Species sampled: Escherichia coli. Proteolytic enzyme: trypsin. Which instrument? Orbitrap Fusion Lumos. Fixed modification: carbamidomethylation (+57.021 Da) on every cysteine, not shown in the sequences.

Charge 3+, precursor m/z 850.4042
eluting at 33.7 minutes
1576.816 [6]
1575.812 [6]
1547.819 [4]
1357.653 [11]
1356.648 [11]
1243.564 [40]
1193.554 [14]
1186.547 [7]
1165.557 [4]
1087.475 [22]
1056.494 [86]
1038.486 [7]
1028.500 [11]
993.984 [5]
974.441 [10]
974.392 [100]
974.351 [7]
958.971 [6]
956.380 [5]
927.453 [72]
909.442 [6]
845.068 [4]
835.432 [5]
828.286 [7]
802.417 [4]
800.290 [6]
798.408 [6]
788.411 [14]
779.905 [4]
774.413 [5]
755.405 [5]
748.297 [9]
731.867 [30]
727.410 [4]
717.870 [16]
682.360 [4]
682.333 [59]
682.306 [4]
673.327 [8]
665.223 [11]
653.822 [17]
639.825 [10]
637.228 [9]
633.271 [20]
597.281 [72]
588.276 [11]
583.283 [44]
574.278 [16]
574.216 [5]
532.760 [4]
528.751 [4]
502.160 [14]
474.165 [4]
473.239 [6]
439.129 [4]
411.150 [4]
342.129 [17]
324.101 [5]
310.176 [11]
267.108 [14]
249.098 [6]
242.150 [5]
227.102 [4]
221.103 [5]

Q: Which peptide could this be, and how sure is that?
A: ELREQVGDEHIGVIPEDCYYK - almost certain

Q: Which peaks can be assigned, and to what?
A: int PE = 227.102 | int EH-H2O = 249.098 | int EH = 267.108 | y2 = 310.176 | int CY = 324.101 | int PED = 342.129 | int DCY = 439.129 | y3 = 473.239 | int PEDC = 502.160 | b9²⁺ = 528.751 | b10-H2O²⁺ = 588.276 | b10²⁺ = 597.281 | y4 = 633.271 | b11²⁺ = 653.822 | int PEDCY = 665.223 | b12-H2O²⁺ = 673.327 | b12²⁺ = 682.333 | a6 = 727.410 | b13²⁺ = 731.867 | y5 = 748.297 | b6 = 755.405 | b14²⁺ = 788.411 | int PEDCYY = 828.286 | b8-H2O = 909.442 | b8 = 927.453 | y7-H2O = 956.380 | b17²⁺ = 958.971 | y7 = 974.392 | a9 = 1028.500 | b9-H2O = 1038.486 | b9 = 1056.494 | y8 = 1087.475 | a10 = 1165.557 | y9 = 1186.547 | b10 = 1193.554 | y10 = 1243.564 | y11 = 1356.648 | y11 M+1 = 1357.653 | a14 = 1547.819 | b14 = 1575.812 | b14 M+1 = 1576.816

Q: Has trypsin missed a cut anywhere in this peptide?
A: Yes, 1: after R3.

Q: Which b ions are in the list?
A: b6, b8, b9, b10, b11, b12, b13, b14 and b17.